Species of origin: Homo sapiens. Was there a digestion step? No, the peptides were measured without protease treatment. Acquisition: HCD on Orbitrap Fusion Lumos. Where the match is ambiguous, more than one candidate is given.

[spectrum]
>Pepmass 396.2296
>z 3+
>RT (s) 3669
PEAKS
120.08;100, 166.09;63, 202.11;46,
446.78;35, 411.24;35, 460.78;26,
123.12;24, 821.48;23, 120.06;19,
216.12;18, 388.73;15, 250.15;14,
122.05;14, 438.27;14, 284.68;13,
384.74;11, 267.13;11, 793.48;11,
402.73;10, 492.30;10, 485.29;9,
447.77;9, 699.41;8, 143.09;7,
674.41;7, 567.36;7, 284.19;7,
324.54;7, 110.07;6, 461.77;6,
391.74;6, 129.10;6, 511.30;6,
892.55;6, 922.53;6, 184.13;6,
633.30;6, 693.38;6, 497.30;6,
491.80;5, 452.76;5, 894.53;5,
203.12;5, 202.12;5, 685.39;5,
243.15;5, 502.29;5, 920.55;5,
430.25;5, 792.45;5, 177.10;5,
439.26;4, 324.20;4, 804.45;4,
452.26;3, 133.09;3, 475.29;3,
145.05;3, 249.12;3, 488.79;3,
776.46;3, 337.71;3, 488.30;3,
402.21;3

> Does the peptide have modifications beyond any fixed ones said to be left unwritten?
No, none.

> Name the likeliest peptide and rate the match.
1) KKRGFGFVTF [confident, 99%]

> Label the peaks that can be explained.
166.09	y1
267.13	y2
129.10	b2²⁺
674.41	b6
337.71	b6²⁺
821.48	b7
411.24	b7²⁺
920.55	b8
460.78	b8²⁺
511.30	b9²⁺
249.12	y2-H2O
804.45	b7-NH3
402.73	b7-NH3²⁺
452.26	b8-NH3²⁺
502.29	b9-H2O²⁺
793.48	a7
892.55	a8
120.08	imm F

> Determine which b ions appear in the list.
b2, b6, b7, b8 and b9.

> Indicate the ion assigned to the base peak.
m/z 120.08 corresponds to imm F, i.e. the immonium ion of phenylalanine.

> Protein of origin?
Heterogeneous nuclear ribonucleoproteins A2/B1 (HNRNPA2B1, P22626), residues 151 to 160.

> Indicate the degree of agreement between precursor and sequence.
+0.9 ppm, based on a calculated m/z of 396.2292.